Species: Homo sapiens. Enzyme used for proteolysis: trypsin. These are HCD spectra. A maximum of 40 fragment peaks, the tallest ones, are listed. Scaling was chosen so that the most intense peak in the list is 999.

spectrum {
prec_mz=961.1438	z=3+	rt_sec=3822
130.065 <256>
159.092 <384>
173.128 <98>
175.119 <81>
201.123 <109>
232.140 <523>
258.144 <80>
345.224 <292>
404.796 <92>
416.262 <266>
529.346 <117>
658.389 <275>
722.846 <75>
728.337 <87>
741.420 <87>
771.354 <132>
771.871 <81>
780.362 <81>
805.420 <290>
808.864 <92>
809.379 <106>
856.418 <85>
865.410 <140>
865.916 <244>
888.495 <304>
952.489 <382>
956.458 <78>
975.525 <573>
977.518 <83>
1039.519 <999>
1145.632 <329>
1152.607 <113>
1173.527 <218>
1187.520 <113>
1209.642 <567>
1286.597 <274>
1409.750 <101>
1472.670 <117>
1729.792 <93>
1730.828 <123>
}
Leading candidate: ISGEQYGIHSDVWSLGISFM(+15.99)ELALGR
Estimated confidence: confident, 99%
Modifications: oxidation on M20
Calculated monoisotopic mass: 2880.4116 Da
Matched intensity: 87%
Backbone bonds with an ion: 17 of 25
Protein match: Dual specificity mitogen-activated protein kinase kinase 5 (MAP2K5, Q13163)
Species: Homo sapiens
Measured neutral mass: 2880.410 Da
Annotated peaks:
  159.092 Imm-W
  173.128 a2
  175.119 y1
  201.123 b2
  232.140 y2
  258.144 b3
  345.224 y3
  416.262 y4
  529.346 y5
  658.389 y6
  728.337 b13-NH3(2+)
  741.420 y7-CH4SO
  771.354 b14-H2O(2+)
  780.362 b14(2+)
  805.420 y7
  856.418 b16-H2O(2+)
  865.410 b16(2+)
  865.916 b16(2+) 13C
  888.495 y8-CH4SO
  952.489 y8
  956.458 b18-H2O(2+)
  975.525 y9-CH4SO
  1039.519 y9
  1145.632 y11-CH4SO
  1152.607 y10
  1187.520 b11
  1209.642 y11
  1286.597 b12
  1409.750 y13
  1472.670 b13
  1729.792 b16